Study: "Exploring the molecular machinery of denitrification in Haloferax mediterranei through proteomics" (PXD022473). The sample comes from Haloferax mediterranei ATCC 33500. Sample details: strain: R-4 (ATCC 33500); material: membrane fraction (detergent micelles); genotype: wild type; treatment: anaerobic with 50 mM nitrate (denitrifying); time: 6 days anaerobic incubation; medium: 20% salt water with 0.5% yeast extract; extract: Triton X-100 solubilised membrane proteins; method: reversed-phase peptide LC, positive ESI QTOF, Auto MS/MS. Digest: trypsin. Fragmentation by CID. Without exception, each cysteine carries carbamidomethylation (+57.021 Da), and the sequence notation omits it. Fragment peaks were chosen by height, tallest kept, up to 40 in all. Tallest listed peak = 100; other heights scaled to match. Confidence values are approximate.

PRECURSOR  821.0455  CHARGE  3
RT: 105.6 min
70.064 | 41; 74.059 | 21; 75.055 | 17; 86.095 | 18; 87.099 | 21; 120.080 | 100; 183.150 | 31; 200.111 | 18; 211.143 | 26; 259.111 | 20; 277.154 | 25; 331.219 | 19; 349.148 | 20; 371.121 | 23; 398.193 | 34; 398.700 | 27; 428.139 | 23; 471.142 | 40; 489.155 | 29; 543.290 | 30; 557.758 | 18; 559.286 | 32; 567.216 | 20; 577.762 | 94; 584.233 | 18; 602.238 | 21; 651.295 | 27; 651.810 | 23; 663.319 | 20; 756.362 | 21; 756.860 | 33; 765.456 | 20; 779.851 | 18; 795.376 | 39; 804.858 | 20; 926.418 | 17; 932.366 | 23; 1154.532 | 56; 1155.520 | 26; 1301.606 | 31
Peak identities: y6 = 795.376 | y6 2+ = 398.193 | y9 +PDF = 1154.532 | y9 2+ = 577.762 | y10 +F = 1301.606 | y10 2+ = 651.295 | y12 2+ +PL = 756.362 | b5 = 489.155 | b6 +L = 602.238 | b5-H2O = 471.142 | b6-H2O = 584.233 | b9-H2O = 932.366 | internal PL-CO = 183.150 | internal PL = 211.143 | internal LY = 277.154 | internal YGQ = 349.148 | imm. P = 70.064 | imm. T = 74.059 | imm. L/I = 86.095 | imm. F = 120.080 | y12 2+ 13C = 756.860
Putative peptide: (carb)-GTDGDLYGQPLFPDFPTMQYR
Assignment confidence: speculative, 25%
Neutral mass: 2460.115 Da